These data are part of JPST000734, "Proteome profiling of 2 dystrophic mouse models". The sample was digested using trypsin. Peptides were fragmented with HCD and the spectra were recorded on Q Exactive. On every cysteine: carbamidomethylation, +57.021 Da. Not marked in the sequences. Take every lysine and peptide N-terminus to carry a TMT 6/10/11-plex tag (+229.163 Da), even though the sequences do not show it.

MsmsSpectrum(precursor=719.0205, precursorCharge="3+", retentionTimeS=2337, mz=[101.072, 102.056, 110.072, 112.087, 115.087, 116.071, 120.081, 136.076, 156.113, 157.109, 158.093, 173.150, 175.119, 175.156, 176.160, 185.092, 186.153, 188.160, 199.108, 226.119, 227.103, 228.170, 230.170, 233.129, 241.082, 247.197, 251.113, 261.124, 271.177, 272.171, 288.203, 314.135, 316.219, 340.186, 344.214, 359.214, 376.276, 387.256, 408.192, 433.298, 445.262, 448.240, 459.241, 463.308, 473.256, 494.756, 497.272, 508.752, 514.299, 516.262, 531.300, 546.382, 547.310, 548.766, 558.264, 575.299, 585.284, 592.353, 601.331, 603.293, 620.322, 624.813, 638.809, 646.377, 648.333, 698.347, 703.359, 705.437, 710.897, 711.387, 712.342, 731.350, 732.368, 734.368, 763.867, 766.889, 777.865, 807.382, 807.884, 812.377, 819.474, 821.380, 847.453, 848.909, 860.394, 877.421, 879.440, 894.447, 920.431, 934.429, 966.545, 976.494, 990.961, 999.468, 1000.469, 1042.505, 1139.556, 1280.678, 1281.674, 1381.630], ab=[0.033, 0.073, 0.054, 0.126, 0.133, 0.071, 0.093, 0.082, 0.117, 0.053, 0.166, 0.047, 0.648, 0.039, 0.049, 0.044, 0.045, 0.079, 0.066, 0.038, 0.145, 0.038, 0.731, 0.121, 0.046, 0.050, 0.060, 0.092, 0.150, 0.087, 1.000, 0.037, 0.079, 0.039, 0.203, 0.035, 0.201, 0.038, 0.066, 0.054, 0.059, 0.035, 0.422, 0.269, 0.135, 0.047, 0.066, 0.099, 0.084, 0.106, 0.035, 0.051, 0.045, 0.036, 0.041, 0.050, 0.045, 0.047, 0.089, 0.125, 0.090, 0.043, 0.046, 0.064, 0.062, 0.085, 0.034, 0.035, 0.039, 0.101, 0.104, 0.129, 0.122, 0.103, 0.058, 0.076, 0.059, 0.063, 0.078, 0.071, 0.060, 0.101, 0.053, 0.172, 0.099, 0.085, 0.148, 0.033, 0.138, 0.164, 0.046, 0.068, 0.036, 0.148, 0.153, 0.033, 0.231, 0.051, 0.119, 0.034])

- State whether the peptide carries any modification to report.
  No, there is none to report.

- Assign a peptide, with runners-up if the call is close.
  NDGSQERPYFMSPELR
Confidence: very high
Other candidates: n/a

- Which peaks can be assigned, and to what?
  101.07 (immonium Q) | 102.06 (immonium E) | 112.09 (immonium R-17) | 120.08 (immonium F) | 136.08 (immonium Y) | 157.11 (y1-18) | 158.09 (y1-17) | 175.12 (y1) | 185.09 (internal-SP) | 199.11 (internal-PE-28) | 227.10 (internal-PE) | 230.17 (intact tag) | 233.13 (internal-PY-28) | 261.12 (internal-PY) | 271.18 (y2-17) | 288.20 (y2) | 314.14 (internal-SPE) | 316.22 (a1) | 340.19 (internal-PEL) | 344.21 (b1) | 408.19 (internal-PYF) | 459.24 (b2) | 497.27 (y4-17) | 508.75 (b7^2) | 514.30 (y4) | 516.26 (b3) | 548.77 (b8-17^2) | 575.30 (a4) | 585.28 (b4-18) | 601.33 (y5) | 603.29 (b4) | 638.81 (b9^2) | 648.33 (y10^2) | 703.36 (a5) | 712.34 (b10^2) | 731.35 (b5) | 732.37 (y6) | 777.87 (b11^2) | 812.38 (b12-18^2) | 821.38 (b12^2) | 848.91 (y14^2) | 860.39 (b6) | 879.44 (y7) | 934.43 (b14^2) | 990.96 (b15^2) | 999.47 (b7-17) | 1000.47 (b7-17 M+1) | 1042.51 (y8) | 1139.56 (y9)

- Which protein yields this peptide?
  Choline transporter-like protein (Slc44a2, A0A1L1SU40), residues 136 to 151.